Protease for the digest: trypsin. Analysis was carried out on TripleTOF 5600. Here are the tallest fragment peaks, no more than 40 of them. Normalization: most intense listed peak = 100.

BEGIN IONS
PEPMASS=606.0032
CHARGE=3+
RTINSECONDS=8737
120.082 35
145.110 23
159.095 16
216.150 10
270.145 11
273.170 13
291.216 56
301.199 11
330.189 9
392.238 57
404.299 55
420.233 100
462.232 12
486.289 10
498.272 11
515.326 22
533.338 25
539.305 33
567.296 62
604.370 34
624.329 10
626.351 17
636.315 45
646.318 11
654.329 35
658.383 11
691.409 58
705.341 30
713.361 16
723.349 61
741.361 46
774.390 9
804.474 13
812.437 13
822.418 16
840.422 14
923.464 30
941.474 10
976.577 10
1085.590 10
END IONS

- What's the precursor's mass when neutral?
  M = (m/z − 1.00728) × 3 = 1814.988 Da.

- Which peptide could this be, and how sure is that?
  (+144.10)-AGFFSSVTALSAELK(+144.10) - 99%

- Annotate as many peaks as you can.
  b3 at 420.233 | b4 at 567.296 | b6-H2O at 723.349 | y5 at 691.409 | a3 at 392.238 | y1 at 291.216 | y2 at 404.299 | b6 at 741.361 | b5-H2O at 636.315 | b5 at 654.329 | imm(F) at 120.082 | y4 at 604.370 | a4 at 539.305 | b8-H2O at 923.464 | y3 at 533.338 | cleaved tag at 145.110 | y3-H2O at 515.326 | b7-H2O at 822.418 | b7 at 840.422 | b2 at 273.170 | a7 at 812.437 | y6 at 804.474 | b1 at 216.150 | b8 at 941.474 | y8 at 976.577

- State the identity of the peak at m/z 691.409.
  At m/z 691.409 the ion is y5, which denotes the last 5 residues (SAELK), charge 1+.

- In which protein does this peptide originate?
  Uncharacterized protein (DN052_09715, A0A2W1K3F0), residues 119 to 133.

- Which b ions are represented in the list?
  b1, b2, b3, b4, b5, b6, b7 and b8.

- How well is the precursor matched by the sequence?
  Using the theoretical m/z of 606.0080, one obtains an error of -7.9 ppm.